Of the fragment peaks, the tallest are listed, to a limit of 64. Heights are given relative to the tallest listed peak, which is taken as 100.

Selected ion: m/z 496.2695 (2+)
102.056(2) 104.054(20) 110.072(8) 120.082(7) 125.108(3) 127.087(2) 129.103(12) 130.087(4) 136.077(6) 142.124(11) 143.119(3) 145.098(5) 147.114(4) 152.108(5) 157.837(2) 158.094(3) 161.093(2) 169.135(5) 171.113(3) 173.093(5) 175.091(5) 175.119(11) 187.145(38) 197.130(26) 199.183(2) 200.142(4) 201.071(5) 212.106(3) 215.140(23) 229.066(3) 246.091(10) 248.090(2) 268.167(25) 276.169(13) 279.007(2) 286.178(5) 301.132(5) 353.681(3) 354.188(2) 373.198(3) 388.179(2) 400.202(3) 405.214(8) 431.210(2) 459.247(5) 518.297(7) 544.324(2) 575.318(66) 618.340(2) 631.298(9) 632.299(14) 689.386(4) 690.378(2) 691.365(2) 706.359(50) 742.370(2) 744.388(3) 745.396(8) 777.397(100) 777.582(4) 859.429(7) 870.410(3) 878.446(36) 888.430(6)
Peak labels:
y1 +R: 175.119
y2 +T: 276.169
y3 +E: 405.214
y4 +I: 518.297
y5 +G: 575.318
y6 +M: 706.359
y6^2: 353.681
y7 +A: 777.397
y8 +T: 878.446
b2 +LT: 215.140
b3 +A: 286.178
y1-17: 158.094
y8-17^2: 431.210
b2-18: 197.130
b3-18: 268.167
a2: 187.145
internal-GI-28: 143.119
internal-TA-28: 145.098
internal-GI: 171.113
internal-TA: 173.093
immonium E: 102.056
immonium M: 104.054
Leading candidate: LTAMGIETR (secure)
Mods: none
Formula: C41H74N12O14S
Calculated monoisotopic mass: 990.5168 Da
Protein match: Diaminopimelate decarboxylase (lysA, A0A4P6HKB5)
Protein positions: 224-232
Order not fixed by the main ion series: none

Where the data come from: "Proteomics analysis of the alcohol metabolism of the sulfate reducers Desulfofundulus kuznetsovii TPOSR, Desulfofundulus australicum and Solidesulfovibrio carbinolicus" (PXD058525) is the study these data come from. Conditions of this sample: material: cells; genotype: wild type; treatment: electron donor: methanol; dose: 20 mM; medium: sulfate basal medium with cobalt and vitamin B12; time: mid-exponential phase. Cleavage enzyme: trypsin. Acquisition: HCD on Orbitrap Exploris 480.